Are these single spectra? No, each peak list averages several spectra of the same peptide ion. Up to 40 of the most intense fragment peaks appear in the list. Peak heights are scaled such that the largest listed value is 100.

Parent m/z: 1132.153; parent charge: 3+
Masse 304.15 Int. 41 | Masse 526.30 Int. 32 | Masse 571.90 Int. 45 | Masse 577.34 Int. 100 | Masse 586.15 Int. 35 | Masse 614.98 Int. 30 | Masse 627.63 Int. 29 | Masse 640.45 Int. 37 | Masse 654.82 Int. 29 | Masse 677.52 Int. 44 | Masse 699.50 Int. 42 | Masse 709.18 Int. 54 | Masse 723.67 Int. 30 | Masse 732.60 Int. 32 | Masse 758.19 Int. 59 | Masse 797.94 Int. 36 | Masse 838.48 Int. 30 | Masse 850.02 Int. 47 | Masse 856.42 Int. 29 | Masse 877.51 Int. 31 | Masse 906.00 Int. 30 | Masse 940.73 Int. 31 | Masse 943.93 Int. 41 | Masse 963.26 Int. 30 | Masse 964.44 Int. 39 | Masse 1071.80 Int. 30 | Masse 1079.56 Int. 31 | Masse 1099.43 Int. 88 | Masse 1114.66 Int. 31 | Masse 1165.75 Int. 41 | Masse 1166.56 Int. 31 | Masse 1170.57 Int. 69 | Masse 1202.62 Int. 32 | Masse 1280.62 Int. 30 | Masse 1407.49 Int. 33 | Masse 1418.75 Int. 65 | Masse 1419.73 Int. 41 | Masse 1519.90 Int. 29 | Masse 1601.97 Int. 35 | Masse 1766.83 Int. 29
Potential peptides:
1. GSSVDGHSESGVAMNVIDDEQNSN[Deamidated]SNSVSDEVK	likely
2. GSSVDGHSESGVAMNVIDDEQN[Deamidated]SNSNSVSDEVK	unlikely
These differ only in where the modification sits.
Marked peaks, assuming the first: [(577.34, "y5"), (877.51, "y8"), (964.44, "y9"), (1079.56, "y10"), (1166.56, "y11"), (1280.62, "y12"), (940.73, "y17²⁺"), (640.45, "b7"), (856.42, "b9"), (1099.43, "b12"), (1170.57, "b13"), (586.15, "b13²⁺"), (758.19, "b16²⁺"), (838.48, "b9-H2O")]

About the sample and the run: The sample analysed here came from Zea mays. Fragmentation: HCD. Expect fragment mass errors of up to 0.5 m/z.